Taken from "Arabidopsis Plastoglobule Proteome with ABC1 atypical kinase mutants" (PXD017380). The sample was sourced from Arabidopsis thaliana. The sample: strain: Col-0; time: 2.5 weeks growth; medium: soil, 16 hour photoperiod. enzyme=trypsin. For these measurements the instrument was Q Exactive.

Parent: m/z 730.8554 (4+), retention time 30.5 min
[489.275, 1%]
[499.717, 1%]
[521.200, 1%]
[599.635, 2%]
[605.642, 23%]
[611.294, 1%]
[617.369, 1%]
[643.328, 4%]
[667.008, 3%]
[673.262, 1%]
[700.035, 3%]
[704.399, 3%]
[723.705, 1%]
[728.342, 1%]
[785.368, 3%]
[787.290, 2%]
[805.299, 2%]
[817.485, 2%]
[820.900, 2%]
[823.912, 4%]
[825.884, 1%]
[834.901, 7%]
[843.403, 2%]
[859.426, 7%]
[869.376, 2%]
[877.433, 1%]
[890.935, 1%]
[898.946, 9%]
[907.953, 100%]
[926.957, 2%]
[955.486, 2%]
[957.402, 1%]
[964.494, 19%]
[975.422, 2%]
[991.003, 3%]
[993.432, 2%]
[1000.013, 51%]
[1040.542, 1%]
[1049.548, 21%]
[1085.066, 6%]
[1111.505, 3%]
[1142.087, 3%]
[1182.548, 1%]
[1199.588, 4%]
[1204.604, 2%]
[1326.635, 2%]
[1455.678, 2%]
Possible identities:
1. GGSTGYDNAVALPAGGRGDEEELSKENVK | almost certain
Formula: C121H194N36O48; Calculated mass: 2919.3846 Da; Error: +2.7 ppm; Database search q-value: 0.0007; Observed mass: 2919.392 Da
Explained peaks: [(489.275, "y4"), (605.642, "y17+++"), (617.369, "y5"), (643.328, "y18+++"), (667.008, "y19+++"), (700.035, "y20+++"), (704.399, "y6"), (723.705, "y21+++"), (805.299, "b9-H2O"), (817.485, "y7"), (823.912, "y15++"), (859.426, "y16++"), (898.946, "y17-H2O++"), (907.953, "y17++"), (955.486, "y18-H2O++"), (964.494, "y18++"), (975.422, "b11-H2O"), (991.003, "y19-H2O++"), (993.432, "b11"), (1000.013, "y19++"), (1040.542, "y20-H2O++"), (1049.548, "y20++"), (1085.066, "y21++"), (1142.087, "y22++"), (1199.588, "y23++"), (1204.604, "y10")]